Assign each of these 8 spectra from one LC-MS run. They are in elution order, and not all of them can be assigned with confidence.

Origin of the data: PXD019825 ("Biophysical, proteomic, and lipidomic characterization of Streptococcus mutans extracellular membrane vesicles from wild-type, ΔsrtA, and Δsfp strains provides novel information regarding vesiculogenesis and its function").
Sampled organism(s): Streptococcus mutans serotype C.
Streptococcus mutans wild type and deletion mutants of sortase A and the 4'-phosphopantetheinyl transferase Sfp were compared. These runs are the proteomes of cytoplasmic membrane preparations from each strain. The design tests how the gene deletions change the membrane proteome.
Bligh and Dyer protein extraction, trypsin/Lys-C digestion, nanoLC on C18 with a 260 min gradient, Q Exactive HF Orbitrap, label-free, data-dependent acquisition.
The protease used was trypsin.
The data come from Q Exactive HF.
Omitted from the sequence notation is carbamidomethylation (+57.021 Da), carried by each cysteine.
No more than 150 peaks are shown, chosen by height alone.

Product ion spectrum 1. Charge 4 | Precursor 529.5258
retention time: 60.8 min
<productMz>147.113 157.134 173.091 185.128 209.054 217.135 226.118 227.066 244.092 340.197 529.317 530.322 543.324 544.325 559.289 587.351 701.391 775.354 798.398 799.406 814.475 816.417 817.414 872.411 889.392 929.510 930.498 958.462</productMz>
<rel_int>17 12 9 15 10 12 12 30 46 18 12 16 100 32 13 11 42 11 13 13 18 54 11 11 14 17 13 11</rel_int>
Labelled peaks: no ion series assigned
ID: unknown

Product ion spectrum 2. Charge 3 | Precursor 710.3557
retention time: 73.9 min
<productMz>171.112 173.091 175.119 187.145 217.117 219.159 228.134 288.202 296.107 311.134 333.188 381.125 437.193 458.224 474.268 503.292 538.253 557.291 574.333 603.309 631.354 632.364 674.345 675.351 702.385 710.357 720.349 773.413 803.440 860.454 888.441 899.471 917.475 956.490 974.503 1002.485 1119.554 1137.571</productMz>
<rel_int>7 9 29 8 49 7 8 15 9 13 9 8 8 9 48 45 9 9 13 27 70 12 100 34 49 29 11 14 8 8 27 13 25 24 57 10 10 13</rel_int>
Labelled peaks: no ion series assigned
ID: not identified
A peptide near this m/z would explain some peaks: LTDQVYLCYGGGTAGAGIASR, charge 3, m/z 710.68; its peaks: y1 175.119, y3 333.188, b4 458.224, y5 503.292, b5 557.291, y6 574.333, y7 631.354, y8 702.385, y9 803.440, y10 860.454, y11 917.475, y12 974.503, y13 1137.571

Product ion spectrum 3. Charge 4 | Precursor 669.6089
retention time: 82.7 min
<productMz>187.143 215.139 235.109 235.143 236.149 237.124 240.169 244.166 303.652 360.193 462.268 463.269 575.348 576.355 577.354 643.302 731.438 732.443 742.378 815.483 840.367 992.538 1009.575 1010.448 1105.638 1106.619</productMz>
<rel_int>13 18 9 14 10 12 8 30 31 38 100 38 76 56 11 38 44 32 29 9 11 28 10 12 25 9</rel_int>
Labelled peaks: no ion series assigned
ID: no peptide assigned

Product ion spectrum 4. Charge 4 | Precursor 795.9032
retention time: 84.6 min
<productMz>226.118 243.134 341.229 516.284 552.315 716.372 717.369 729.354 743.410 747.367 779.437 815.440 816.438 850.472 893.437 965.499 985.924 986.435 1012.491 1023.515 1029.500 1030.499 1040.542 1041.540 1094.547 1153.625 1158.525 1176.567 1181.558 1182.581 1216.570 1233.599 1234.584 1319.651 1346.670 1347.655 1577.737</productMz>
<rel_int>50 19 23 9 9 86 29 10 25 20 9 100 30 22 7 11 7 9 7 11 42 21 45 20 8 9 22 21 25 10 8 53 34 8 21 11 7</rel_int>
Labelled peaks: no ion series assigned
ID: not identified

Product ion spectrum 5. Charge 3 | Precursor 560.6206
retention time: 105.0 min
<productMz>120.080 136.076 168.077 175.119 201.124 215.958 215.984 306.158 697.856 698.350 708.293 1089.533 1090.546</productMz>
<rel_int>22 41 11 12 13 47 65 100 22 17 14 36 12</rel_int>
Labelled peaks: no ion series assigned
ID: unknown

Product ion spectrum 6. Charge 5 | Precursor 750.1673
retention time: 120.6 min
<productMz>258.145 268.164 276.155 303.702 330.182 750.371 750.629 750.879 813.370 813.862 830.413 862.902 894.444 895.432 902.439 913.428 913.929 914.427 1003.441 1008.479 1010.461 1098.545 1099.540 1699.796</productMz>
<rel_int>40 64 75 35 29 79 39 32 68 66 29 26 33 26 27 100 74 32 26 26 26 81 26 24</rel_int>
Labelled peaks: no ion series assigned
ID: none found

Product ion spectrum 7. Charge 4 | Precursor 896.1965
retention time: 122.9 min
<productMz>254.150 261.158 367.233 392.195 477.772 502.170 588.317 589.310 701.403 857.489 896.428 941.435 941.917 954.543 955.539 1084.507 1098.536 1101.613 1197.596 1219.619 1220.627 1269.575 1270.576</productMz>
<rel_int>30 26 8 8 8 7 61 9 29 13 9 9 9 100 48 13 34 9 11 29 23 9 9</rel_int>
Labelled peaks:
ion	m/z
y3 +MNK	392.195
y5 +PV	588.317
y6 +L	701.403
y8 +GV	857.489
y9 +P	954.543
y9²⁺	477.772
y10 +F	1101.613
b2 +IF	261.158
b12	1269.575
internal PGV	254.150
internal PGVL	367.233
y9 M+1	955.539
b12 M+1	1270.576
ID: IFSPAPAHFGEDPNANTNIVDWSFPGVLPVMNK
Match probability: 0.90
Precursor error: +3.3 ppm
Source protein: Aspartyl/glutamyl-tRNA(Asn/Gln) amidotransferase subunit B (gatB, Q8DSG6)
Organism: Streptococcus mutans

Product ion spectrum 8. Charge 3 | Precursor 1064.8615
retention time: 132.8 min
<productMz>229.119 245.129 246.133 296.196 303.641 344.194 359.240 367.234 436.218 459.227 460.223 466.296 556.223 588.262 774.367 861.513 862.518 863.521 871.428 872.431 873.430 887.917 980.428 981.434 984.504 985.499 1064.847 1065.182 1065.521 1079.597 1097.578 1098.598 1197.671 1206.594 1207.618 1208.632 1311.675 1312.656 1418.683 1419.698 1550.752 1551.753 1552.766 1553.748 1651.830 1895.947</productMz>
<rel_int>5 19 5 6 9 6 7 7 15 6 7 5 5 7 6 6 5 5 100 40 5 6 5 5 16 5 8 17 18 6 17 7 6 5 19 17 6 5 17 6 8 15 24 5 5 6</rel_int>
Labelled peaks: no ion series assigned
ID: unassigned